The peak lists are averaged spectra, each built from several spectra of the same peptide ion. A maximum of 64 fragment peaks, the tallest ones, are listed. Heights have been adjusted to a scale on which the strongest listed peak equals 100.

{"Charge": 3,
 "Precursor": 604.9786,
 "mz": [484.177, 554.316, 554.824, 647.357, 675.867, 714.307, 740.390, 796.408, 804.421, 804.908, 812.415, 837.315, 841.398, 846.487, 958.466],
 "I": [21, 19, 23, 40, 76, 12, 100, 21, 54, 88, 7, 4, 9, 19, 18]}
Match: GFEEGWMIPRPPLQR
Probability correct: 90%
Calculated monoisotopic mass: 1811.9141 Da; Matched intensity: 72%
Explained peaks: 554.32: y9 2+; 554.82: y9 2+ iso1; 647.36: y10 2+; 675.87: y11 2+; 740.39: y12 2+; 804.91: y13 2+; 837.32: b7; 846.49: y7-NH3

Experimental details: The sample under study is from Zea mays. For these spectra the fragmentation method was CID.